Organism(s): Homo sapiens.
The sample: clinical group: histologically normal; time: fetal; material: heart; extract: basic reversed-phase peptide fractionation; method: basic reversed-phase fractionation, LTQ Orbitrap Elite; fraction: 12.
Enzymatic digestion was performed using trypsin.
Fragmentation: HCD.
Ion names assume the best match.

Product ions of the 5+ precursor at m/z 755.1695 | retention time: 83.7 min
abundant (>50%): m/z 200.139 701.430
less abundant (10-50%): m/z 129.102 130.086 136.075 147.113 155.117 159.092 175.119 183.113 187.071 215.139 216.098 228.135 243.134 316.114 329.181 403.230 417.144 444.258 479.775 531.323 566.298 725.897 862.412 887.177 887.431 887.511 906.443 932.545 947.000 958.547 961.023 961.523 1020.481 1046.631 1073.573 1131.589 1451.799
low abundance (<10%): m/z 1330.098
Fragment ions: y1 175.119; y3 403.230; y4 531.323; y6 701.430; y7 887.511; y7(2+) 444.258; y8 958.547; y8(2+) 479.775; y9 1073.573; b2 228.135; a2 200.139; int. DA 187.071; int. TL 215.139; int. SQ 216.098; int. EI 243.134; int. LSQ 329.181; immonium W 159.092
Peptide matches:
  NLSQILSDREEIAHNM(+15.99)QSTLDDATDAWGIKVER [strong, 90%]
PTMs: oxidation on M16
Monoisotopic mass: 3770.8170 Da
Matched intensity: 57%
Species: Homo sapiens
Neutral mass: 3770.811 Da
Order not fixed by the main ion series: N1-L2, S3-T24, G28-I29, V31-E32